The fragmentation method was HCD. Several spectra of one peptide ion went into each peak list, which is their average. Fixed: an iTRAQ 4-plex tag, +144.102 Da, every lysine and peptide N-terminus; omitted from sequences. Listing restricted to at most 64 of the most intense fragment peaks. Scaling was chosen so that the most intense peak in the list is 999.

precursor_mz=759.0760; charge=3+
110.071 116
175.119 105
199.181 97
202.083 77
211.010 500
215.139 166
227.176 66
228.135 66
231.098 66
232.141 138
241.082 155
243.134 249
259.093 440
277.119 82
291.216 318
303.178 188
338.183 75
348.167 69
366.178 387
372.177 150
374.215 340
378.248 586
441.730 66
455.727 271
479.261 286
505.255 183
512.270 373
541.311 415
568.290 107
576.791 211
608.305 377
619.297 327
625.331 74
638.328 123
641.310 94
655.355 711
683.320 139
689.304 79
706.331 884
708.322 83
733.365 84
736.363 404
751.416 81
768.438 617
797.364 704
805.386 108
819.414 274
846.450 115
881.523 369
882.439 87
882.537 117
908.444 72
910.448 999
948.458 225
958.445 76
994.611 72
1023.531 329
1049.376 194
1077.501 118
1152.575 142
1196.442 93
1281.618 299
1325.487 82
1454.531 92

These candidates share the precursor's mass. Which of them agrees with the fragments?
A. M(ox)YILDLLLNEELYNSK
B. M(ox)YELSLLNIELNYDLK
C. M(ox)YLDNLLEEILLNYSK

Pick C, M(ox)YLDNLLEEILLNYSK.

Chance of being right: 0.99
Fragment assignments:
| m/z | ion |
|---|---|
| 291.216 | y1 |
| 378.248 | y2 |
| 541.311 | y3 |
| 655.355 | y4 |
| 768.438 | y5 |
| 881.523 | y6 |
| 994.611 | y7 |
| 568.290 | b3 |
| 683.320 | b4 |
| 797.364 | b5 |
| 910.448 | b6 |
| 1023.531 | b7 |
| 1152.575 | b8 |
| 1281.618 | b9 |
| 638.328 | y4-17 |
| 751.416 | y5-17 |
| 733.365 | b5-64 |
| 846.450 | b6-64 |
| 199.181 | internal-LL-28 |
| 215.139 | internal-LE-28 |
| 227.176 | internal-LL |
| 228.135 | internal-NL |
| 231.098 | internal-EE-28 |
| 241.082 | internal-EE-18 |
| 243.134 | internal-LE |
| 259.093 | internal-EE |
| 372.177 | internal-LEE |
| 882.537 | y6 isotope |